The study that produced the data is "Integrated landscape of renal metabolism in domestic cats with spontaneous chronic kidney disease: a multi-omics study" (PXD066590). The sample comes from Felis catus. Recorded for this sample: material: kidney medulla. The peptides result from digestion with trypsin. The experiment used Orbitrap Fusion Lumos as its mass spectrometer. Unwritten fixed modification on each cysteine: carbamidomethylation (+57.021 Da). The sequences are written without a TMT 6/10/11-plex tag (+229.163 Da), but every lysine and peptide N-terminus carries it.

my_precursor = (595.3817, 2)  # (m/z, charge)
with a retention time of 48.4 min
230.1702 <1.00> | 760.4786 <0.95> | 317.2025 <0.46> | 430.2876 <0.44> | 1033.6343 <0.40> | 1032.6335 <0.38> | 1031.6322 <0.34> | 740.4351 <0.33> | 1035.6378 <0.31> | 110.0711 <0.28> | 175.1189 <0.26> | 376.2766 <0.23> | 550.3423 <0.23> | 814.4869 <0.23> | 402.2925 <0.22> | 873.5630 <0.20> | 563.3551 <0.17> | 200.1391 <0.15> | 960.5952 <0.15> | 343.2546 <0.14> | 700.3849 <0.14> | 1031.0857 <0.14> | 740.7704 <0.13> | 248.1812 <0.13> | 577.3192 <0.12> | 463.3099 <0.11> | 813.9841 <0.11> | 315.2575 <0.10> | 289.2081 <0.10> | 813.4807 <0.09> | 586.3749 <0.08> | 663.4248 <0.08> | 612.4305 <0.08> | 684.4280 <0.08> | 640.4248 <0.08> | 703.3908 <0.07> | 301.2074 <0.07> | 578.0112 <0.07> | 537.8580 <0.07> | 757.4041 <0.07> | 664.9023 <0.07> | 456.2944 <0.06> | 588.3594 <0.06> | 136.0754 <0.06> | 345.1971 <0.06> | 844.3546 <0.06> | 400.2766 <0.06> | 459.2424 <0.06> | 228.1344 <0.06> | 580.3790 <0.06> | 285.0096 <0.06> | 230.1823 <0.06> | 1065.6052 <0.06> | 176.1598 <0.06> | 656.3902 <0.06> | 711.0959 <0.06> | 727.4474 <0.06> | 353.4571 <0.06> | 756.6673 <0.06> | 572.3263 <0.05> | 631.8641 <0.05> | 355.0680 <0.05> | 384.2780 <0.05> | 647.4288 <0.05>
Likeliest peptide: SLPLSSK
Certainty: 0.50
Competing matches: SIPISSK (prob. 0.50)
Leucine and isoleucine cannot be told apart here.
Precursor neutral mass: 1188.749 Da
Peaks accounted for under the best match:
230.1702  tag ion
289.2081  a1
317.2025  b1
376.2766  y1
402.2925  a2
430.2876  b2
463.3099  y2
550.3423  y3
586.3749  precursor-H2O^2
612.4305  a4
640.4248  b4
663.4248  y4
760.4786  y5
814.4869  b6
873.5630  y6